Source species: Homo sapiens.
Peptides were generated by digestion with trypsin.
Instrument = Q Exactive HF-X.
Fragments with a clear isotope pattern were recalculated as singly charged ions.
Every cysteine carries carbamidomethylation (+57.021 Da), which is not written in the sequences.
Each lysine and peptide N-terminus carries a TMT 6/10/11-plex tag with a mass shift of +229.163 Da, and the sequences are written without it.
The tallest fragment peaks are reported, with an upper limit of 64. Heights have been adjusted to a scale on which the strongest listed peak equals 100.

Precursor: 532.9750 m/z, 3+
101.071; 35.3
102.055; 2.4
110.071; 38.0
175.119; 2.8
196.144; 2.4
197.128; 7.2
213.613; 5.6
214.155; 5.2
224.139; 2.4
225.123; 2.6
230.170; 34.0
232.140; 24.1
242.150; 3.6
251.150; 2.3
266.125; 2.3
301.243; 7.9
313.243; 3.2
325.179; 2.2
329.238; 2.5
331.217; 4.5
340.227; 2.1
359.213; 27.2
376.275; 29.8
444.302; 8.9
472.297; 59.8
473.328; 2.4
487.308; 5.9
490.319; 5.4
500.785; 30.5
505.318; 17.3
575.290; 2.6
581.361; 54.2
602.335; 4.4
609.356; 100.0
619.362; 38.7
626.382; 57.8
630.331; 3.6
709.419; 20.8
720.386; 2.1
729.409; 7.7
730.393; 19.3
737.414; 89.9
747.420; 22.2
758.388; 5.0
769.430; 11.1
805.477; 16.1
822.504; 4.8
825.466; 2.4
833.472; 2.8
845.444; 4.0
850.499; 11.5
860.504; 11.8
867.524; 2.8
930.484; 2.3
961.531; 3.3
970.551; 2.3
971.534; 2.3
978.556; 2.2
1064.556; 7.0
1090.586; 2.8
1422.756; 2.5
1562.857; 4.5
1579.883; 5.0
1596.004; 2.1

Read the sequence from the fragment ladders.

Neutral precursor mass: 1595.903 Da, from m/z 532.9750 at charge 3+.

The y-ion series, read from the C-terminus, with a start of 19.018 (water plus a proton):
y1 376.275: +357.257 = K(+229.16)
y2 505.318: +129.043 = E
y3 619.362: +114.044 = N
y4 747.420: +128.058 = Q
y5 860.504: +113.084 = L/I
Intact peptide (MH+) less the final y ion: 736.41 = a stretch of undetermined residues

b series, read from the N-terminus, beginning at a proton (1.007):
b1 359.213: +358.206 = E with the terminal +229.16
b2 472.297: +113.084 = L/I
b3 609.356: +137.059 = H
b4 737.414: +128.058 = Q
b5 850.499: +113.085 = L/I
b6 978.556: +128.057 = Q
From the final b ion to the whole peptide (MH+ minus water): 600.34 = a stretch of undetermined residues

It matches ELHQLQNEK, which is 1595.904 Da by calculation. Note that the steps do not separate L from I.

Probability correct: 99%
Fragment matches: {"609.356": "b3", "737.414": "b4", "472.297": "b2", "581.361": "a3", "619.362": "y3", "110.071": "imm(H)", "101.071": "imm(Q)", "230.170": "cleaved tag", "376.275": "y1", "359.213": "b1", "747.420": "y4", "709.419": "a4", "730.393": "y4-NH3", "505.318": "y2", "860.504": "y5", "850.499": "b5", "444.302": "a2", "729.409": "y4-H2O", "487.308": "y2-H2O", "214.155": "internal QL-CO", "822.504": "a5", "331.217": "a1", "602.335": "y3-NH3", "242.150": "internal QL", "961.531": "b6-NH3", "833.472": "b5-NH3", "102.055": "imm(E)", "970.551": "y6-H2O", "266.125": "internal HQ", "251.150": "internal LH", "971.534": "y6-NH3", "978.556": "b6", "720.386": "b4-NH3"}